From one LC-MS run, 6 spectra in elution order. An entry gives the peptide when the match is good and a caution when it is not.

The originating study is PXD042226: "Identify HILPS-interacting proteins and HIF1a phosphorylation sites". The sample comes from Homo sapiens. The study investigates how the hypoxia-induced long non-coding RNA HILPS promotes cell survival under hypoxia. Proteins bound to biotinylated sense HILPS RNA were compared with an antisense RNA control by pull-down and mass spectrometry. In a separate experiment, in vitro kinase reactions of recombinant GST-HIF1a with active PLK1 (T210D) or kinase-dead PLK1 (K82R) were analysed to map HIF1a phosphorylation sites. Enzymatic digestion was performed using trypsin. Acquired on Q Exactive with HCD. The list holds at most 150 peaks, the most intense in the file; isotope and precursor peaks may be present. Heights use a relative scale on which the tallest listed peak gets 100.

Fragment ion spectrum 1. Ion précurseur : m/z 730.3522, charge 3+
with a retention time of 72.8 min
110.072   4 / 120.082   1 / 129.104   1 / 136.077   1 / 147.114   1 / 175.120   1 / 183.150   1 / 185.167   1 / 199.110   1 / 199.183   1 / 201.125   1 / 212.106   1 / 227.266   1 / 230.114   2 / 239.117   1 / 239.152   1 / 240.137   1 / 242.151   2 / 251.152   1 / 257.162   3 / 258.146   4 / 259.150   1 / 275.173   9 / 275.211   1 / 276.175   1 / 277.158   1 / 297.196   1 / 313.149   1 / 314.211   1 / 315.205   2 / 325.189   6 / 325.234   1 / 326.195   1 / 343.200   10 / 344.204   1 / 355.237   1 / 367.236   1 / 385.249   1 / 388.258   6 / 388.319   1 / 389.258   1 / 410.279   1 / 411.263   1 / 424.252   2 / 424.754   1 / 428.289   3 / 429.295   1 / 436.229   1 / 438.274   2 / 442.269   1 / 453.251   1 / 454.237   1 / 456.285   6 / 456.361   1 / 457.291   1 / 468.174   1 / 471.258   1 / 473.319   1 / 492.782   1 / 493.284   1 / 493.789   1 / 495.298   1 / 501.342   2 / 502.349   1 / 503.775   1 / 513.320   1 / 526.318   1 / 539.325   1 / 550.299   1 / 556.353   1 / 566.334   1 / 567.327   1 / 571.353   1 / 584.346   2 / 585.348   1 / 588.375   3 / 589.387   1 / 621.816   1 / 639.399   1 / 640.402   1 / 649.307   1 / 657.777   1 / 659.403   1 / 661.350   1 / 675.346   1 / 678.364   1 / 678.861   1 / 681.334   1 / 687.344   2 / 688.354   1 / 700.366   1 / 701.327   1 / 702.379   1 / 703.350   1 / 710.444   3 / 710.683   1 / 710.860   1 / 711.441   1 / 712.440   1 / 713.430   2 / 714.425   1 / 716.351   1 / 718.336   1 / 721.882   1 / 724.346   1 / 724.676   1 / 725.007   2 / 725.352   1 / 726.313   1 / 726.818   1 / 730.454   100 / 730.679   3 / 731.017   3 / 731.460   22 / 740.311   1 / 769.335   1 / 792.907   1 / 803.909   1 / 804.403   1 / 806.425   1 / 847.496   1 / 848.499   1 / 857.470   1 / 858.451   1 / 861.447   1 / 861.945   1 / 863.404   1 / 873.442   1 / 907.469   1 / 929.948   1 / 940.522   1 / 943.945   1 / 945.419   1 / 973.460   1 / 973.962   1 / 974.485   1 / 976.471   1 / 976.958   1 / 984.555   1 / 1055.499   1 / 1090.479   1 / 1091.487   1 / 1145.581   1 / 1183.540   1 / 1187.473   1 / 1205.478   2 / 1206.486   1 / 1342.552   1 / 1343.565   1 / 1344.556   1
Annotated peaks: Imm-H (110.072) | y1+ (175.120) | b4-H2O+ (313.149) | y7++ (424.252) | y7++ 13C (424.754) | y8++ (492.782) | y8++ 13C (493.284) | y8++ 13C2 (493.789) | y4+ (526.318) | y9++ (550.299) | y5+ (639.399) | y5+ 13C (640.402) | y16+++ (649.307) | y11++ (675.346) | y6+ (710.444) | y12++ (710.860) | y6+ 13C (711.441) | parent-H2O+++ (724.346) | parent-H2O+++ 13C (724.676) | parent-H2O+++ 13C2 (725.007) | b13++ (740.311) | b7+ (769.335) | y13++ (803.909) | y7+ (847.496) | y7+ 13C (848.499) | y15++ (929.948) | y16++ (973.460) | y16++ 13C (973.962) | y8+ (984.555) | b10+ (1090.479) | b10+ 13C (1091.487) | b11-H2O+ (1187.473) | b11+ (1205.478) | b11+ 13C (1206.486) | b12+ (1342.552) | b12+ 13C (1343.565)
Rank 1: SGVSDHWALDDHHALHLTR and a sodium ion in place of a proton (+21.982 Da), position not fixed by the fragments
Probability: 90%
Close rivals: none close
Protein match: Methylcrotonoyl-CoA carboxylase beta chain, mitochondrial (MCCC2, Q9HCC0)
Protein positions: 270-288
Measured neutral mass: 2188.035 Da

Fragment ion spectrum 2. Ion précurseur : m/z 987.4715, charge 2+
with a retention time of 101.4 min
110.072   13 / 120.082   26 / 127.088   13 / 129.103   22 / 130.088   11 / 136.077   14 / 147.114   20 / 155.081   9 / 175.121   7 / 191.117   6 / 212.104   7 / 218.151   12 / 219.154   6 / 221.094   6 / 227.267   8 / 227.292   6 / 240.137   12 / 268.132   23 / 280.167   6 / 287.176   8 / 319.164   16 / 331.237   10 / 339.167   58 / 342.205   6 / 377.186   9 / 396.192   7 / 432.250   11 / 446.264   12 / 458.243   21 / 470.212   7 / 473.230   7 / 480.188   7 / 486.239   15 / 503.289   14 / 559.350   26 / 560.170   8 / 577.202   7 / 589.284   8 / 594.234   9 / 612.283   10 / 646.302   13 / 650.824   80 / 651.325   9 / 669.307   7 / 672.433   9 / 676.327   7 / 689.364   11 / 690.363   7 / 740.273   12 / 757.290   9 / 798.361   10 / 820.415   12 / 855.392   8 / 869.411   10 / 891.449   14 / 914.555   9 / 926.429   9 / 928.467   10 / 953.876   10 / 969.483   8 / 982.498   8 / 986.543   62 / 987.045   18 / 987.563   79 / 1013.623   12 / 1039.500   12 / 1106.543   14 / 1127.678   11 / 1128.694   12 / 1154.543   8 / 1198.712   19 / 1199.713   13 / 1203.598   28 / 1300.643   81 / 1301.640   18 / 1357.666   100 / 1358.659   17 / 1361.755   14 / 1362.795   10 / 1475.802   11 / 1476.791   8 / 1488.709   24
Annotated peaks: Imm-F (120.082) | int. GP-CO (127.088) | y1-H2O+ (129.103) | y1-NH3+ (130.088) | y1+ (147.114) | int. GP (155.081) | a3+ (240.137) | b3+ (268.132) | y3+ (319.164) | b4+ (339.167) | y4+ (432.250) | a5+ (458.243) | b5+ (486.239) | y5+ (503.289) | int. PPSQAM (612.283) | y12++ (650.824) | y12++ 13C (651.325) | y6+ (689.364) | y6+ 13C (690.363) | y7+ (820.415) | y8+ (891.449) | y10+ (1106.543) | b12+ (1154.543) | y11+ (1203.598) | y12+ (1300.643) | y12+ 13C (1301.640) | y13+ (1357.666) | y13+ 13C (1358.659) | y14+ (1488.709)
Rank 1: N[-17.0265]GIAFMGPPSQAMWALGDK
Probability: 70%
Close rivals: none close
Measured neutral mass: 1972.928 Da

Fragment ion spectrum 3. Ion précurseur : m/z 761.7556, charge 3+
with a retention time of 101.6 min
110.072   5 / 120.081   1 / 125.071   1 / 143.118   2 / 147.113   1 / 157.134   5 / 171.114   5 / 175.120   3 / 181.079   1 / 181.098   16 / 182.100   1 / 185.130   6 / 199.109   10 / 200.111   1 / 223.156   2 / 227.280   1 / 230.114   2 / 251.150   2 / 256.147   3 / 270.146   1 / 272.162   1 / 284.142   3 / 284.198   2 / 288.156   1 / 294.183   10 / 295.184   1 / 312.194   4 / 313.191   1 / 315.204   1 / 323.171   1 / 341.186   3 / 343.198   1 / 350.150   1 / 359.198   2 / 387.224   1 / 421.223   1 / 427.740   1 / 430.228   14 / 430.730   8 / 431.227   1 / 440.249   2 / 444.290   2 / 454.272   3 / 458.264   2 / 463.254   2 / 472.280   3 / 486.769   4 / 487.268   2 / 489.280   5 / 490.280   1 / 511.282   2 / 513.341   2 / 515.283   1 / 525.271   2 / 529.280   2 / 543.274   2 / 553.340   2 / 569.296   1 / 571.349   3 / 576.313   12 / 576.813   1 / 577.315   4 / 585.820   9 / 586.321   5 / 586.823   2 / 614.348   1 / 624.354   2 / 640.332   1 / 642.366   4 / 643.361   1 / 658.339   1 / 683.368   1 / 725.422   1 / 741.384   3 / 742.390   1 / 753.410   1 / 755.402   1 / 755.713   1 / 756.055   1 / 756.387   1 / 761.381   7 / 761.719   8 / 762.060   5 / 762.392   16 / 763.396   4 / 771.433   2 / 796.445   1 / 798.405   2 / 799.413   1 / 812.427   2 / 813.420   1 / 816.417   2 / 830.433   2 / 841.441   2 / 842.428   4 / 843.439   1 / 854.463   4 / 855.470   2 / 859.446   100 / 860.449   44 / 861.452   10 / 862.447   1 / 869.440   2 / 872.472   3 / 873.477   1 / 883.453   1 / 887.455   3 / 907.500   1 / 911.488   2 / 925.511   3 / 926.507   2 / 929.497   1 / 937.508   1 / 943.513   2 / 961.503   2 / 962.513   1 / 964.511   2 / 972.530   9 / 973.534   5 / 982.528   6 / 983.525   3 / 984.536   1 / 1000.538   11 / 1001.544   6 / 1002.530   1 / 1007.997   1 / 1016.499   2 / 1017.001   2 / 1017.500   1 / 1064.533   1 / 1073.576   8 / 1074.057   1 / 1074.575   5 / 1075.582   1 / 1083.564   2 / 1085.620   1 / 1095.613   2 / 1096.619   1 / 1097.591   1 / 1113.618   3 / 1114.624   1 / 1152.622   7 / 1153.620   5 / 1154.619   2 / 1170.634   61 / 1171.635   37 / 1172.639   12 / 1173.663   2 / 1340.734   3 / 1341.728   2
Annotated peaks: int. VA-CO (143.118) | a2+ (157.134) | int. VA (171.114) | y1+ (175.120) | int. PT-H2O (181.098) | int. PT-H2O 13C (182.100) | b2+ (185.130) | int. PT (199.109) | int. PT 13C (200.111) | int. TAG (230.114) | int. PW-CO (256.147) | int. SSI-H2O (270.146) | b3+ (272.162) | int. PW (284.142) | int. IVA (284.198) | int. SSI (288.156) | int. IPT-H2O (294.183) | int. IPT-H2O 13C (295.184) | int. IPT (312.194) | b4-H2O+ (341.186) | int. TAGI (343.198) | b4+ (359.198) | int. SSIV (387.224) | y8-H2O++ (421.223) | y8++ (430.228) | y8++ 13C (430.730) | y8++ 13C2 (431.227) | b5-H2O+ (454.272) | b5+ (472.280) | y9++ (486.769) | y9++ 13C (487.268) | y5+ (489.280) | y5+ 13C (490.280) | b6-H2O+ (553.340) | b6+ (571.349) | y6+ (576.313) | y6+ 13C (577.315) | y11++ (585.820) | y11++ 13C (586.321) | y11++ 13C2 (586.823) | y12++ (642.366) | b8-H2O+ (753.410) | b8+ (771.433) | y16-H2O++ (812.427) | y8-H2O+ (841.441) | y8-NH3+ (842.428) | y8-NH3+ 13C (843.439) | b9-H2O+ (854.463) | b9-H2O+ 13C (855.470) | y8+ (859.446) | y8+ 13C (860.449) | y8+ 13C2 (861.452) | y8+ 13C3 (862.447) | b9+ (872.472) | b9+ 13C (873.477) | b10-H2O+ (925.511) | b10-H2O+ 13C (926.507) | b10+ (943.513) | y9+ (972.530) | y9+ 13C (973.534) | b11-H2O+ (982.528) | b11-H2O+ 13C (983.525) | b11-H2O+ 13C2 (984.536) | b11+ (1000.538) | b11+ 13C (1001.544) | y10+ (1073.576) | y10+ 13C (1074.575) | y10+ 13C2 (1075.582) | a12+ (1085.620) | b12-H2O+ (1095.613) | b12-H2O+ 13C (1096.619) | b12+ (1113.618) | b12+ 13C (1114.624) | y11-H2O+ (1152.622) | y11-H2O+ 13C (1153.620) | y11-H2O+ 13C2 (1154.619) | y11+ (1170.634) | y11+ 13C (1171.635) | y11+ 13C2 (1172.639) | y13+ (1340.734) | y13+ 13C (1341.728)
Rank 1: IASSIVAQ[+0.9840]TAGIPTLPWSGSGLR
Probability: 98%
Close rivals: none close
Molecular formula: C102H167N27O32
Matched intensity: 80%
Protein match: Acetyl-CoA carboxylase 1 (ACACA, Q13085)
Protein positions: 244-266
Measured neutral mass: 2282.245 Da

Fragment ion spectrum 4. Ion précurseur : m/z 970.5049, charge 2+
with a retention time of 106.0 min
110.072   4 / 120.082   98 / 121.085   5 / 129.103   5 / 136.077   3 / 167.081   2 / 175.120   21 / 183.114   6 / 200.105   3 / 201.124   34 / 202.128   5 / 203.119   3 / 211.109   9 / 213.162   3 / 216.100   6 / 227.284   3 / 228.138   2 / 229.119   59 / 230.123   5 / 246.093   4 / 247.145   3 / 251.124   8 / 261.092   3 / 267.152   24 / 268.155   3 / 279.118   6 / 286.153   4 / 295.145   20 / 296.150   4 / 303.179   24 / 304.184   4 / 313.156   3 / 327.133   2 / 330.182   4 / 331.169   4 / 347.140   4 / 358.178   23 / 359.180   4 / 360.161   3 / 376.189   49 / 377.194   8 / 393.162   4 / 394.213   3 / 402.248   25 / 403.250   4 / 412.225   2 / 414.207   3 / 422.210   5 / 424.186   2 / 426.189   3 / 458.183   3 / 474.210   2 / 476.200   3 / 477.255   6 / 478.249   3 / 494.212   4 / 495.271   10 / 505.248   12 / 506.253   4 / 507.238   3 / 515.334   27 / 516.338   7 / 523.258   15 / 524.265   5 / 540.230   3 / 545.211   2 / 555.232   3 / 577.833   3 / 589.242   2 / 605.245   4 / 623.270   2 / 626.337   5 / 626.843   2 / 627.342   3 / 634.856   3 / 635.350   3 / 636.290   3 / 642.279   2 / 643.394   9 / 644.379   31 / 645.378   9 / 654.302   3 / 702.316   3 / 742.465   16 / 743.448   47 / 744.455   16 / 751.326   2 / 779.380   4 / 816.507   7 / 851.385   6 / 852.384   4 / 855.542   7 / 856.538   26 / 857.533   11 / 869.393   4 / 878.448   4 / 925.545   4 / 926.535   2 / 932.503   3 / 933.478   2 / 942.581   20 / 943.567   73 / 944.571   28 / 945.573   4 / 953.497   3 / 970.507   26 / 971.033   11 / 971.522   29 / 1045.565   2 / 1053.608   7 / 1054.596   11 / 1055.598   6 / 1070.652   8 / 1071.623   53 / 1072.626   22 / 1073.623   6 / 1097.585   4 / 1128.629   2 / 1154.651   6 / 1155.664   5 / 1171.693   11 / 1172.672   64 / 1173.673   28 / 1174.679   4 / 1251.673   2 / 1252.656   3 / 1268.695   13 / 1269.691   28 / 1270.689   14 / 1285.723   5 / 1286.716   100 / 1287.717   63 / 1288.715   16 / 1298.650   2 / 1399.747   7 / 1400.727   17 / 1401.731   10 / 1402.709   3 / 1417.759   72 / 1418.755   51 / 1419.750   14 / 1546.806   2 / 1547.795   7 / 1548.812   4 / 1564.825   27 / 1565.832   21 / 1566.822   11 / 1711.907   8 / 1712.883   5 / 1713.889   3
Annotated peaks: Imm-F (120.082) | Imm-F 13C (121.085) | y1+ (175.120) | a2+ (201.124) | a2+ 13C (202.128) | b2-H2O+ (211.109) | int. IV (213.162) | int. NT (216.100) | int. VQ (228.138) | b2+ (229.119) | b2+ 13C (230.123) | int. MN (246.093) | int. VF (247.145) | int. FM-CO (251.124) | int. FF-CO (267.152) | int. FF-CO 13C (268.155) | int. FM (279.118) | y2-NH3+ (286.153) | int. FF (295.145) | int. FF 13C (296.150) | y2+ (303.179) | y2+ 13C (304.184) | int. MNT (347.140) | b3-H2O+ (358.178) | b3-H2O+ 13C (359.180) | b3+ (376.189) | b3+ 13C (377.194) | int. FMN (393.162) | int. VFF (394.213) | y3+ (402.248) | y3+ 13C (403.250) | int. FFM (426.189) | int. FMNT (494.212) | b4-H2O+ (505.248) | b4-H2O+ 13C (506.253) | y4+ (515.334) | y4+ 13C (516.338) | b4+ (523.258) | b4+ 13C (524.265) | int. FFMN (540.230) | y10-H2O++ (577.833) | y11-H2O++ (634.856) | y11-NH3++ (635.350) | b5-H2O+ (636.290) | y5+ (644.379) | y5+ 13C (645.378) | b5+ (654.302) | y6+ (743.448) | y6+ 13C (744.455) | b6-NH3+ (751.326) | b7-H2O+ (851.385) | b7-H2O+ 13C (852.384) | y7+ (856.538) | y7+ 13C (857.533) | b7+ (869.393) | y8-H2O+ (925.545) | y8-NH3+ (926.535) | y8+ (943.567) | y8+ 13C (944.571) | y8+ 13C2 (945.573) | parent++ (970.507) | y9-H2O+ (1053.608) | y9-NH3+ (1054.596) | y9-NH3+ 13C (1055.598) | y9+ (1071.623) | y9+ 13C (1072.626) | y9+ 13C2 (1073.623) | y10-H2O+ (1154.651) | y10-H2O+ 13C (1155.664) | y10+ (1172.672) | y10+ 13C (1173.673) | y10+ 13C2 (1174.679) | y11-H2O+ (1268.695) | y11-NH3+ (1269.691) | y11-NH3+ 13C (1270.689) | y11+ (1286.716) | y11+ 13C (1287.717) | y11+ 13C2 (1288.715) | y12-H2O+ (1399.747) | y12-NH3+ (1400.727) | y12-NH3+ 13C (1401.731) | y12+ (1417.759) | y12+ 13C (1418.755) | y12+ 13C2 (1419.750) | y13-H2O+ (1546.806) | y13-NH3+ (1547.795) | y13+ (1564.825) | y13+ 13C (1565.832) | y13+ 13C2 (1566.822) | y14+ (1711.907)
Rank 1: EVFFMNTQSIVQ[+0.9840]LVQR
Probability: 98%
Close rivals: none close
Molecular formula: C87H138N22O26S
Matched intensity: 84%
Protein match: Acetyl-CoA carboxylase 1 (ACACA, Q13085)
Protein positions: 959-974
Measured neutral mass: 1938.995 Da

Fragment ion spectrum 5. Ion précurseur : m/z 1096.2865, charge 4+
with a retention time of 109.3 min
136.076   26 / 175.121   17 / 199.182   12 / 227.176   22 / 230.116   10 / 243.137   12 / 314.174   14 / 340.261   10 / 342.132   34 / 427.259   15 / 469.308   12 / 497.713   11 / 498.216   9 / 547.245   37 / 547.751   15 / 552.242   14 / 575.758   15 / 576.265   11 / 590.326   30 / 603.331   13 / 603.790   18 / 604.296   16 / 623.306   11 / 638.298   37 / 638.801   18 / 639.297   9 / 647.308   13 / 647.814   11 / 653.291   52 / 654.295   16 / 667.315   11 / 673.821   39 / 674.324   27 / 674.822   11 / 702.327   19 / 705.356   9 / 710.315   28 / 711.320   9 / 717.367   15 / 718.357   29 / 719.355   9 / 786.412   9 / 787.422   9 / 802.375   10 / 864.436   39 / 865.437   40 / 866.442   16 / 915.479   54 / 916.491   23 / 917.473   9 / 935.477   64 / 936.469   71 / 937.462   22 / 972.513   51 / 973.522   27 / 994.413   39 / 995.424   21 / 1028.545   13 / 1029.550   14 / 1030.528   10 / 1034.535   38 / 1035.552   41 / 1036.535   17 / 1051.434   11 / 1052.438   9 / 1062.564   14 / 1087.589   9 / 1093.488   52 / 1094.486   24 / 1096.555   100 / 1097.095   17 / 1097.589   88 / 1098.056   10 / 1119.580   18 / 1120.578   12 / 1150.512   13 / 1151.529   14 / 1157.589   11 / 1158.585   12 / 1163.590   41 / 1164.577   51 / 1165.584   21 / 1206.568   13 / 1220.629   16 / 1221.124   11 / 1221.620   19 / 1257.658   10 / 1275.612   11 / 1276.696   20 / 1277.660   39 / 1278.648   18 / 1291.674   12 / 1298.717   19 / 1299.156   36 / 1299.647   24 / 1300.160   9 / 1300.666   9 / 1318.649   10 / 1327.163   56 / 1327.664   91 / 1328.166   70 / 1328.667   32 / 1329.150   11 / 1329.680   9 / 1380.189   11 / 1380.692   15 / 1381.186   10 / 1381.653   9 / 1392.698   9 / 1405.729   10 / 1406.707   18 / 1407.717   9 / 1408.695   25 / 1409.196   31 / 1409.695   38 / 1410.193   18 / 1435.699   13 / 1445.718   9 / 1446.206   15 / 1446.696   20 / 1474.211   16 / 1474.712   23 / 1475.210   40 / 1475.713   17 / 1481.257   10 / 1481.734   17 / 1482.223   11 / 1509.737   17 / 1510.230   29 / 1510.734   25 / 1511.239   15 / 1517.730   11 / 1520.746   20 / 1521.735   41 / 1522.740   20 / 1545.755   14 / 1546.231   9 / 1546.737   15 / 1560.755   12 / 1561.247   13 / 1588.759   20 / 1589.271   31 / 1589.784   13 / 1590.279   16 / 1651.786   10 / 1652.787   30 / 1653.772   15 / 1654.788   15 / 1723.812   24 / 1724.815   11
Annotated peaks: Imm-Y (136.076) | y1+ (175.121) | int. SAA (230.116) | int. PED (342.132) | b9++ (497.713) | b9++ 13C (498.216) | b10++ (547.245) | b10++ 13C (547.751) | b5+ (552.242) | y5+ (590.326) | b11++ (603.790) | b11++ 13C (604.296) | b12-H2O++ (638.298) | b12-H2O++ 13C (638.801) | b12-H2O++ 13C2 (639.297) | b12++ (647.308) | b12++ 13C (647.814) | b6+ (653.291) | b6+ 13C (654.295) | b13-H2O++ (673.821) | b13-H2O++ 13C (674.324) | b13-H2O++ 13C2 (674.822) | y6+ (705.356) | y8+ (915.479) | y9+ (972.513) | y9+ 13C (973.522) | b9+ (994.413) | b9+ 13C (995.424) | b10+ (1093.488) | b10+ 13C (1094.486) | y19++ (1098.056) | y10+ (1119.580) | y10+ 13C (1120.578) | b11+ (1206.568) | y11+ (1220.629) | b12-H2O+ (1275.612) | y22++ (1278.648) | y12+ (1291.674) | y23-NH3++ (1318.649) | y23++ (1327.163) | y23++ 13C (1327.664) | y23++ 13C2 (1328.166) | y23++ 13C3 (1328.667) | y13+ (1392.698) | y24++ (1408.695) | y24++ 13C (1409.196) | y24++ 13C2 (1409.695) | y24++ 13C3 (1410.193) | b14+ (1435.699) | y25++ (1474.211) | y25++ 13C (1474.712) | y25++ 13C2 (1475.210) | y25++ 13C3 (1475.713) | y26++ (1509.737) | y26++ 13C (1510.230) | y26++ 13C2 (1510.734) | y26++ 13C3 (1511.239) | b27++ (1546.231) | b27++ 13C (1546.737) | y28++ (1588.759) | y28++ 13C (1589.271) | y28++ 13C2 (1589.784) | y28++ 13C3 (1590.279)
Rank 1: HGEEVTPEDVLSAAMYPDVFAH[+57.0215]FKDFTATFGPLDSLNTR
Probability: 20%
Close rivals: HGEEVTPEDVLSAAMYPDVFAHFK[+57.0215]DFTATFGPLDSLNTR - 10%; HGEEVTPEDVLSAAMYPDVFAHFKD[+57.0215]FTATFGPLDSLNTR - 5%
Localization is not certain.
Measured neutral mass: 4381.117 Da

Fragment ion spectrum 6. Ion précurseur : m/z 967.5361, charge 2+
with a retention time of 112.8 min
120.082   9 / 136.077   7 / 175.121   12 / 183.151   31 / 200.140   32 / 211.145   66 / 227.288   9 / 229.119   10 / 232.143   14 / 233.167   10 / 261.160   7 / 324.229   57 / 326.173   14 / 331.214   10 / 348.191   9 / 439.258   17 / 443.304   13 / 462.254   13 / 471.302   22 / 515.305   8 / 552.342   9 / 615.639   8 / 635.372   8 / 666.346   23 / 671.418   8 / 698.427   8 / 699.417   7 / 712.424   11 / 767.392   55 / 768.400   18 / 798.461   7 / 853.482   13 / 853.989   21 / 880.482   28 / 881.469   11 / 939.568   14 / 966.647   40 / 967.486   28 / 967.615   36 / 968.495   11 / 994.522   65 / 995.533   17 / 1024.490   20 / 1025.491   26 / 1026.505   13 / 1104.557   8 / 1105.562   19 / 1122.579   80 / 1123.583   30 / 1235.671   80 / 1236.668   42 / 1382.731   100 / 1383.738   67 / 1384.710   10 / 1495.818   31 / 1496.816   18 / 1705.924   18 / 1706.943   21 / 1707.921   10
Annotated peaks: Imm-F (120.082) | y1+ (175.121) | int. IP-CO (183.151) | int. IP (211.145) | b2+ (229.119) | y2+ (232.143) | int. LF-CO (233.167) | int. LF (261.160) | int. IPL (324.229) | b3+ (326.173) | y3+ (331.214) | b4+ (439.258) | y4+ (462.254) | int. PLLF (471.302) | b5+ (552.342) | y6+ (666.346) | a6+ (671.418) | b6+ (699.417) | y7+ (767.392) | y7+ 13C (768.400) | y15++ (853.482) | y15++ 13C (853.989) | y8+ (880.482) | y9+ (994.522) | y9+ 13C (995.533) | y10-H2O+ (1104.557) | y10-NH3+ (1105.562) | y10+ (1122.579) | y10+ 13C (1123.583) | y11+ (1235.671) | y11+ 13C (1236.668) | y12+ (1382.731) | y12+ 13C (1383.738) | y13+ (1495.818) | y13+ 13C (1496.816)
Rank 1: N[+0.9840]IPLLFLQNITGFMVGR
Probability: 98%
Close rivals: none close
Molecular formula: C90H144N22O23S
Matched intensity: 73%
Protein match: Methylcrotonoyl-CoA carboxylase beta chain, mitochondrial (MCCC2, Q9HCC0)
Protein positions: 395-411
Measured neutral mass: 1933.058 Da